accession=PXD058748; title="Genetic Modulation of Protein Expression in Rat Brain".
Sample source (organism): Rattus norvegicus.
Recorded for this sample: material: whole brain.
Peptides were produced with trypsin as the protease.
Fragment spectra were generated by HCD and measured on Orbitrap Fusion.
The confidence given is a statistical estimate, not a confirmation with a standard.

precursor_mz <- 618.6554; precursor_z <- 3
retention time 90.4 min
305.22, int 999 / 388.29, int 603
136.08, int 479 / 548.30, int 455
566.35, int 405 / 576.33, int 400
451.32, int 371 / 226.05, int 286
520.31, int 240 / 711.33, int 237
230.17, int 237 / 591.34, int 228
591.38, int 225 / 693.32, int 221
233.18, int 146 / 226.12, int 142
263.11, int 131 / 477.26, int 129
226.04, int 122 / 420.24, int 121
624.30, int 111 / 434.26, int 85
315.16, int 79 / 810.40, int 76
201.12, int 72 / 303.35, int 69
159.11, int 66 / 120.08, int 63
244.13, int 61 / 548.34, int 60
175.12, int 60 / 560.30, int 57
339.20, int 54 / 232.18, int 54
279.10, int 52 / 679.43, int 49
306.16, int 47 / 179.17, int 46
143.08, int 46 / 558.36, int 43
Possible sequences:
#1 (tmtpro)-DGM(ox)SVYDSLDK(tmtpro) (prob. 99%)
Modified residues: a TMTpro tag on the N-terminus, oxidation on M3 and a TMTpro tag on K11; Elemental formula: C67[13C]14H130N14[15N]4O28S; Theoretical neutral mass: 1852.9374 Da; Share of listed intensity explained: 45%; Protein: Serine/threonine-protein kinase A-Raf (Araf, P14056); Protein positions: 37-47; Organism: Rattus norvegicus; Precursor neutral mass: 1852.944 Da
Fragment ions:
305.22, int 999 [whole tag] / 388.29, int 603 [?]
136.08, int 479 [imm. Y] / 548.30, int 455 [?]
566.35, int 405 [y(2)] / 576.33, int 400 [?]
451.32, int 371 [y(1)] / 226.05, int 286 [?]
520.31, int 240 [?] / 711.33, int 237 [b(4)]
230.17, int 237 [?] / 591.34, int 228 [?]
591.38, int 225 [?] / 693.32, int 221 [b(4)-H2O]
233.18, int 146 [?] / 226.12, int 142 [?]
263.11, int 131 [?] / 477.26, int 129 [b(2)]
226.04, int 122 [?] / 420.24, int 121 [b(1)]
624.30, int 111 [b(3)] / 434.26, int 85 [?]
315.16, int 79 [?] / 810.40, int 76 [b(5)]
201.12, int 72 [?] / 303.35, int 69 [?]
159.11, int 66 [?] / 120.08, int 63 [?]
244.13, int 61 [?] / 548.34, int 60 [y(2)-H2O]
175.12, int 60 [?] / 560.30, int 57 [b(3)-CH4SO]
339.20, int 54 [?] / 232.18, int 54 [?]
279.10, int 52 [?] / 679.43, int 49 [y(3)]
306.16, int 47 [?] / 179.17, int 46 [?]
143.08, int 46 [?] / 558.36, int 43 [?]